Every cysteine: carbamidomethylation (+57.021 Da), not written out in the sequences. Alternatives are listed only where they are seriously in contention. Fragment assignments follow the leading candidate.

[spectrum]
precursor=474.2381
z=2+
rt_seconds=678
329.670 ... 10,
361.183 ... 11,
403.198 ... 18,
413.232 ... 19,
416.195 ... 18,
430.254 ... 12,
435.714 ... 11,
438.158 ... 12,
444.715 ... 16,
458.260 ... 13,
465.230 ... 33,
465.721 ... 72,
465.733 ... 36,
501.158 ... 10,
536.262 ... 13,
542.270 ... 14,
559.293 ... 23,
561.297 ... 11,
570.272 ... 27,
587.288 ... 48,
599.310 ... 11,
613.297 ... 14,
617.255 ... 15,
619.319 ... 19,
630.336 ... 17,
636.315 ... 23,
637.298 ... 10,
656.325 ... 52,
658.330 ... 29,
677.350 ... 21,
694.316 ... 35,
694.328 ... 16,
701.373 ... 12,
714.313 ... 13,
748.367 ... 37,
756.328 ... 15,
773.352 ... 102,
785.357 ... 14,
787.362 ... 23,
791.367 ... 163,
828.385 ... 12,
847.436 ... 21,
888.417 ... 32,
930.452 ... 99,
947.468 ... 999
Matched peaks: 329.670 is b6^2 | 361.183 is y3 | 430.254 is a4 | 458.260 is b4 | 465.230 is precursor-H2O^2 | 465.721 is precursor-NH3^2 | 465.733 is precursor-H2O^2 M+1 | 570.272 is b5-NH3 | 587.288 is b5 | 617.255 is PGFEAD internal | 630.336 is a6 | 637.298 is y5 | 658.330 is b6 | 694.316 is y6 | 756.328 is b7-NH3 | 773.352 is b7 | 791.367 is y7 | 947.468 is precursor
ID: RPGFEADR
Match confidence: 0.99
Molecular formula: C40H62N14O13 | Theoretical neutral mass: 946.4621 Da | Intensity explained: 74% | Backbone bonds with an ion: 7 of 7 | Species: Caulobacter vibrioides | Neutral mass: 946.462 Da | Order taken from the database: none

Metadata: Sample source (organism): Caulobacter vibrioides NA1000. Recorded for this sample: strain: NA1000; medium: PYE. Enzyme used for proteolysis: trypsin. Data were collected on timsTOF Pro.